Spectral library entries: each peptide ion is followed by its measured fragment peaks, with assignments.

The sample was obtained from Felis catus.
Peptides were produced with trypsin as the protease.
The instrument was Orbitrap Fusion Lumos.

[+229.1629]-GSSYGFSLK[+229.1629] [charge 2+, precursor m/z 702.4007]
120.080	40	imm(F)
158.129	41	?
175.118	51	?
230.170	600	whole tag
287.190	41	b1+
288.203	48	?
329.238	51	?
343.254	64	?
346.227	44	a2+
374.222	45	b2+
376.275	434	y1+
430.284	44	?
461.254	53	b3+
489.358	129	y2+
576.388	95	y3+
596.321	82	a4+
624.315	54	b4+
645.366	41	?
670.377	54	?
676.416	44	?
681.335	86	b5+
693.393	93	precursor-H2O++
780.478	152	y5+
800.414	120	a6+
828.401	111	b6+
915.439	111	b7+
943.540	64	y6+
974.015	62	?
975.517	64	?
976.014	93	?
1000.532	46	?
1028.517	114	b8+
1030.569	41	y7+
1046.533	45	?
1117.594	59	y8+
1174.621	122	?
1228.652	87	?
1245.663	96	?
1246.661	999	?
1348.306	44	?
P(correct): 0.99

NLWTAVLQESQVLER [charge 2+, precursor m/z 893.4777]
155.117	61	?
159.091	572	imm(W)
175.118	245	y1+
183.112	81	?
200.139	523	a2+
228.134	236	b2+
230.170	47	?
242.149	44	int LQ
269.124	53	?
270.123	101	int WT-H2O
272.160	51	int TAV
288.133	85	int WT
304.161	59	y2+
341.160	137	int WTA-H2O
345.140	50	int QES
355.176	56	?
359.171	58	int WTA
376.275	46	?
382.208	101	?
400.218	51	y3-NH3+
414.213	293	b3+
417.245	128	y3+
497.249	75	b4-H2O+
515.260	83	b4+
516.312	91	y4+
568.286	114	b5-H2O+
644.371	61	y5+
668.337	44	b6-NH3+
685.359	76	b6+
731.403	373	y6+
860.444	337	y7+
970.492	68	y8-H2O+
971.476	124	y8-NH3+
988.502	627	y8+
1101.585	999	y9+
1200.652	555	y10+
1271.689	539	y11+
1328.714	67	?
1372.737	568	y12+
1558.811	129	y13+
P(correct): 0.99

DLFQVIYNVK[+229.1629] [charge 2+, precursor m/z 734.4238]
101.071	97	imm(Q)
102.054	79	?
110.071	191	?
120.080	999	imm(F)
136.075	206	imm(Y)
159.091	71	?
165.101	111	?
175.118	107	?
183.112	68	?
183.148	65	?
201.123	304	a2+
217.133	105	?
228.133	149	int QV
229.117	362	b2+
230.169	535	whole tag
245.076	63	?
276.133	533	int FQ
343.253	79	?
360.154	114	?
375.202	69	int FQV
376.185	226	b3+
376.275	679	y1+
475.343	238	y2+
489.277	66	?
504.244	128	b4+
544.795	155	?
589.385	408	y3+
603.313	71	b5+
695.324	75	?
714.399	96	?
752.448	639	y4+
794.362	100	?
801.430	64	?
865.532	384	y5+
866.535	532	?
886.473	71	?
887.479	77	?
964.600	157	y6+
965.603	259	?
1064.523	73	?
P(correct): 0.99